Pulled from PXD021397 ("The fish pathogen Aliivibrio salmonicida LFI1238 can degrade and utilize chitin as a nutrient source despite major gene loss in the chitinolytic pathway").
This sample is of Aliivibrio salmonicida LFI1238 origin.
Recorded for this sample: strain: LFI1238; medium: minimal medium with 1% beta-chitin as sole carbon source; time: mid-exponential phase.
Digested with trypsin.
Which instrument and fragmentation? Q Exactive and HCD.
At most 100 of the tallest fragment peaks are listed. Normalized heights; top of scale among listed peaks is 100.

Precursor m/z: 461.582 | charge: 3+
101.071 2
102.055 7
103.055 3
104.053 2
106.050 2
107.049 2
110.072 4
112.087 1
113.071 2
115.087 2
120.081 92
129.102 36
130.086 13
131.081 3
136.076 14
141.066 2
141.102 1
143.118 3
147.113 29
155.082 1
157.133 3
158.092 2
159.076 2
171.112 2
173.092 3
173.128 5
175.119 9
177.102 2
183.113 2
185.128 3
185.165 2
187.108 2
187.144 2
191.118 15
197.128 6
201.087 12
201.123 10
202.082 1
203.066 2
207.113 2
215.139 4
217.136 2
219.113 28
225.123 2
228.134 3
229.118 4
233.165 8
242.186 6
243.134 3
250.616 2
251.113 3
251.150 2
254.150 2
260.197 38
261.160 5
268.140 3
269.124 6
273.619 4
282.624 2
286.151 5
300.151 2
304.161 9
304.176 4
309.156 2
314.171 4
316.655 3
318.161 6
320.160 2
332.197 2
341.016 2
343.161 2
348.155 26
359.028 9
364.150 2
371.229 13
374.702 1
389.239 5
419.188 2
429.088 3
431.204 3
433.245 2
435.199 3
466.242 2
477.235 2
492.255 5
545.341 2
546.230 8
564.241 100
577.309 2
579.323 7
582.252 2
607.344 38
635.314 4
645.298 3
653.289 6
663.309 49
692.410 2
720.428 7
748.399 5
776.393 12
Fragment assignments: 102.055: a1, 112.087: immonium R-17, 120.081: immonium F, 129.102: y1-18, 130.086: y1-17, 136.076: immonium Y, 147.113: y1, 173.092: internal AE-28, 191.118: internal FA-28, 201.087: internal AE, 215.139: internal EL-28, 219.113: internal FA, 225.123: internal EL-18, 233.165: internal LF-28, 242.186: y2-18, 243.134: internal EL, 260.197: y2, 261.160: internal LF, 268.140: b2-18, 269.124: b2-17, 273.619: b4-18^2, 282.624: b4^2, 286.151: b2, 304.176: y5^2, 314.171: internal AEL, 332.197: internal LFA, 348.155: internal FAE, 371.229: y3-18, 389.239: y3, 431.204: b3-18, 435.199: internal RYD, 546.230: b4-18, 564.241: b4, 607.344: y5, 635.314: a5, 645.298: b5-18, 663.309: b5, 720.428: y6, 748.399: a6, 776.393: b6
Leading candidate: ERYDVLFAELK (prob. 0.99)
Chemical formula: C64H99N15O19; Theoretical neutral mass: 1381.7242 Da; Cleavages seen: 7 of 10; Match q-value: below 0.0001; Species: Aliivibrio salmonicida; Precursor neutral mass: 1381.724 Da